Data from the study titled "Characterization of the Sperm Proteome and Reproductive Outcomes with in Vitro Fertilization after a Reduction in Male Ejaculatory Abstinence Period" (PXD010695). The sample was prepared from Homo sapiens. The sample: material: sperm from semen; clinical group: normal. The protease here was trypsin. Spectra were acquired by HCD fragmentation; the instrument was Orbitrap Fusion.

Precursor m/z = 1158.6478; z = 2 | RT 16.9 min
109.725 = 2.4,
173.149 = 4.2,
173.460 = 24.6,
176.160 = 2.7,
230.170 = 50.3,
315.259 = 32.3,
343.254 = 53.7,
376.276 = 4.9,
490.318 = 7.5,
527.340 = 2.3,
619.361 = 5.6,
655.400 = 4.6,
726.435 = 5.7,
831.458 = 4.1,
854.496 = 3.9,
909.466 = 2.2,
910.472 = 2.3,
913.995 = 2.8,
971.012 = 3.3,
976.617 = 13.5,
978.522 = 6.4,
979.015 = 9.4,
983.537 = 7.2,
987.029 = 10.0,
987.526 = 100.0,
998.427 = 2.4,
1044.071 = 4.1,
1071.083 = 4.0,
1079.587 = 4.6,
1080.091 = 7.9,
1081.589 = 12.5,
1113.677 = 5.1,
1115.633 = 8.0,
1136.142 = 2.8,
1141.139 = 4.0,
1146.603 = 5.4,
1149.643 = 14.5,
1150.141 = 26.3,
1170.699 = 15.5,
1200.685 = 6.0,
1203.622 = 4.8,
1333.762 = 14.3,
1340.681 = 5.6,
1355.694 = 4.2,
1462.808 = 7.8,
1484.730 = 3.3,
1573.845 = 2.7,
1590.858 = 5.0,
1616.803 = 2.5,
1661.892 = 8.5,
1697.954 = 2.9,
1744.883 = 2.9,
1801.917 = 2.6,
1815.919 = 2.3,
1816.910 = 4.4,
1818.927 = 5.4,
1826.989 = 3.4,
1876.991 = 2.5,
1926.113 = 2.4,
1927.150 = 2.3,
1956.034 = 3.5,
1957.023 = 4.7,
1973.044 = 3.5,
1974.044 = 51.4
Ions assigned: {"376.276": "y1 +K[TMT6plex]", "490.318": "y2 +N", "619.361": "y3 +E", "976.617": "y4 +K[TMT6plex]", "1113.677": "y5 +H", "1170.699": "y6 +G", "1333.762": "y7 +Y", "1462.808": "y8 +E", "1590.858": "y9 +Q", "1661.892": "y10 +A", "831.458": "y10^2+", "1876.991": "y12 +SQ", "1974.044": "y13 +P", "987.526": "y13^2+", "343.254": "b1 +[TMT6plex]-I", "527.340": "b3 +PS", "655.400": "b4 +Q", "726.435": "b5 +A", "854.496": "b6 +Q", "983.537": "b7 +E", "1146.603": "b8 +Y", "1203.622": "b9 +G", "1340.681": "b10 +H", "1826.989": "b12 +K[TMT6plex]E", "913.995": "b12^2+", "971.012": "b13^2+ +N", "1573.845": "y9-NH3", "1956.034": "y13-H2O", "1957.023": "y13-NH3", "978.522": "y13-H2O^2+", "979.015": "y13-NH3^2+", "315.259": "a1", "1149.643": "precursor-H2O^2+", "1150.141": "precursor-NH3^2+", "230.170": "whole tag"}
Top hit: [TMT6plex]-IPSQAQEYGHK[TMT6plex]ENK[TMT6plex]
Confidence: 99%
Alternative assignments: none close
Mods: a TMT 6/10/11-plex tag on the N-terminus, a TMT 6/10/11-plex tag on K11 and a TMT 6/10/11-plex tag on K14 | Elemental formula: C94[13C]12H169N24[15N]3O30 | Precursor error: -1.4 ppm | Taxon: Homo sapiens | Residues the ladder does not order: none